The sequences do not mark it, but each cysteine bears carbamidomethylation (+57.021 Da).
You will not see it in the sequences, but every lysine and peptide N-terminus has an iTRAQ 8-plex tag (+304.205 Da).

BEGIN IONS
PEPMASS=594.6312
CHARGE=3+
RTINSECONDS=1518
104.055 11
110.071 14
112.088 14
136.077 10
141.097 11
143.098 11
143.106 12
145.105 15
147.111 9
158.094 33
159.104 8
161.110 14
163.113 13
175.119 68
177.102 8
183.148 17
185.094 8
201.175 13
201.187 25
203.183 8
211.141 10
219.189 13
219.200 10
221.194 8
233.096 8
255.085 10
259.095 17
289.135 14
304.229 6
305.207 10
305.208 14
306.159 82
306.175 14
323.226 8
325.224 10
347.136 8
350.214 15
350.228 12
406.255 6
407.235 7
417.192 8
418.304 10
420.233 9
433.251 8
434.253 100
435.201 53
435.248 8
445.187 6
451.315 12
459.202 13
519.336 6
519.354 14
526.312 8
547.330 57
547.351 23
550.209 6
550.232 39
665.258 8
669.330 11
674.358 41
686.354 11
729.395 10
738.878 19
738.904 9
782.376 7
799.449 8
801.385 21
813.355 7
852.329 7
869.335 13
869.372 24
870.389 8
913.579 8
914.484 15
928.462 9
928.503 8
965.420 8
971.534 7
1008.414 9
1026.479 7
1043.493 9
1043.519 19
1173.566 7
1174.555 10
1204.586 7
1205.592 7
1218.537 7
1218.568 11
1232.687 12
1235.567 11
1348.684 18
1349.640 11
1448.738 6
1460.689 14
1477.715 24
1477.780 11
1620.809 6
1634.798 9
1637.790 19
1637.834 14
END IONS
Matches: {"ELPLRGFDDEMR": "99%"}
Modifications: only the fixed ones
Chemical formula: C70[13C]7H124N21[15N]O24S
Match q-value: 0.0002
Assigned peaks:
y1 175.119
y2 306.159
y3 435.201
y4 550.232
y5 665.258
y7 869.335
y10 1235.567
y11 1348.684
b1 434.253
b2 547.330
b5 913.579
b8 1232.687
b9²⁺ 674.358
b10²⁺ 738.878
y1-NH3 158.094
y2-NH3 289.135
y3-H2O 417.192
y7-NH3 852.329
y8-NH3 1008.414
y10-NH3 1218.568
a1 406.255
a2 519.336
internal LP-CO 183.148
internal LP 211.141
internal PLRGFD 686.354
Imm-M 104.055
Imm-R-NH3 112.088
intact tag 305.208

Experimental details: Organism(s): Arachis hypogaea. Sample conditions: run type: fraction series; material: shell; extract: high-pH reversed-phase peptide fraction; itraq channels: mixed treatment conditions. Proteolysis: trypsin. The peptides were measured on TripleTOF 5600.